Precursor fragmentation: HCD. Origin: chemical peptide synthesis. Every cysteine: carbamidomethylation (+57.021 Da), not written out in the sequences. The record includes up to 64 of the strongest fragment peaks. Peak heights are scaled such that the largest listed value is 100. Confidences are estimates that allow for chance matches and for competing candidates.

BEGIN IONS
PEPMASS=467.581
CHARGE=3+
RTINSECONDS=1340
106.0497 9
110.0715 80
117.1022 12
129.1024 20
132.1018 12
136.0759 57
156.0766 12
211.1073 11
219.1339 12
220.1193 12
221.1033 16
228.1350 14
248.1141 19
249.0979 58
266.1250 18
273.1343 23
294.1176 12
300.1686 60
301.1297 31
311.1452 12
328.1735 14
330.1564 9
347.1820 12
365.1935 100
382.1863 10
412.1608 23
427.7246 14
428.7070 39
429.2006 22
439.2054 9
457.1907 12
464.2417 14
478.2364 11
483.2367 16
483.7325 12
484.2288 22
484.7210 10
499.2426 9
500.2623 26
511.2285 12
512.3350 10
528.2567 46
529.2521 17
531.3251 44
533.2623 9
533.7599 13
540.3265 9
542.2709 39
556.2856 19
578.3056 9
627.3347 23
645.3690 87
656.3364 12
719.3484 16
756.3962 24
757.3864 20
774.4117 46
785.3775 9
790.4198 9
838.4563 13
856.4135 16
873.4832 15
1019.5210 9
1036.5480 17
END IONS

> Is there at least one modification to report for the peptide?
Modifications to report: none.

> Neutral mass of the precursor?
Applying (m/z − 1.00728) × 3 yields 1399.721 Da.

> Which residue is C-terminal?
S (serine).

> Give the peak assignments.
m/z 106.0497: y1
m/z 110.0715: immonium H
m/z 136.0759: immonium Y
m/z 211.1073: b2-NH3
m/z 219.1339: y2
m/z 228.1350: b2
m/z 266.1250: int QH
m/z 273.1343: int HY-CO
m/z 301.1297: int HY
m/z 328.1735: int NGR
m/z 347.1820: b3-H2O
m/z 365.1935: b3
m/z 500.2623: a4
m/z 511.2285: b4-NH3
m/z 528.2567: b4
m/z 531.3251: y5
m/z 533.2623: b9-H2O²⁺
m/z 533.7599: b9-NH3²⁺
m/z 542.2709: b9²⁺
m/z 578.3056: y10-H2O²⁺
m/z 645.3690: y6
m/z 756.3962: y7-H2O
m/z 757.3864: y7-NH3
m/z 774.4117: y7
m/z 873.4832: y8
m/z 1019.5210: y9-NH3
m/z 1036.5480: y9

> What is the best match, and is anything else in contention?
VQHYVENGRVIS (confidence 0.99)